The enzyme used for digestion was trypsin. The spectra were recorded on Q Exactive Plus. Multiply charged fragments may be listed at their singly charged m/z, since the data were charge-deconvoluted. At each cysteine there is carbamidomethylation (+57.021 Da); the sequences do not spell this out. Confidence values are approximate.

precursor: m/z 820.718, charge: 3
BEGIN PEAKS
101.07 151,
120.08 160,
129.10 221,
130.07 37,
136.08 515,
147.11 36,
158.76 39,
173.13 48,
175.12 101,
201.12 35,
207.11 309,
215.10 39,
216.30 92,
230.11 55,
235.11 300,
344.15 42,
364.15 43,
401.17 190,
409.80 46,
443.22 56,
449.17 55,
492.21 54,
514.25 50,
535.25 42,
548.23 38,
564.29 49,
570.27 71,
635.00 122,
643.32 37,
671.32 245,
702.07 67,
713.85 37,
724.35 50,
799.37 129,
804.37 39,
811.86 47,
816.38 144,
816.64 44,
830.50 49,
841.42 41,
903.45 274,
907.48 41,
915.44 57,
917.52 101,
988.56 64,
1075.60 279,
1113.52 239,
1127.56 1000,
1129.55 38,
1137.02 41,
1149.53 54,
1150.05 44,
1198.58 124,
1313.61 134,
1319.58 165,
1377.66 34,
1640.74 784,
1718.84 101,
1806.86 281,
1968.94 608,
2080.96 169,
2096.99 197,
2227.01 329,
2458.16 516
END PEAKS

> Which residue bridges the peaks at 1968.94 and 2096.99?
It works out to 128.05, which fits glutamine (Q) (residue mass 128.06).

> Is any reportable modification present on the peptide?
Negative.

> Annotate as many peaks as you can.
[(175.12, "y1"), (570.27, "y4"), (671.32, "y5"), (799.37, "y6"), (1319.58, "y10"), (724.35, "y11²⁺"), (1718.84, "y14"), (903.45, "y15²⁺"), (1968.94, "y16"), (2096.99, "y17"), (1113.52, "y18²⁺"), (235.11, "b2"), (364.15, "b3"), (492.21, "b4"), (207.11, "a2"), (101.07, "Q immonium"), (136.08, "Y immonium")]

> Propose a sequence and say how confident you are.
YAEQYSATVKDYELQTMTYR
Confidence in the match: 99%

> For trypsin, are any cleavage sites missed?
No cut occurred after K10, so the count is 1.

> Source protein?
Dystonin (DST, Q03001), residues 1354 to 1373.

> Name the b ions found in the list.
b2, b3 and b4.

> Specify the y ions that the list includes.
y1, y4, y5, y6, y10, y11, y14, y15, y16, y17 and y18.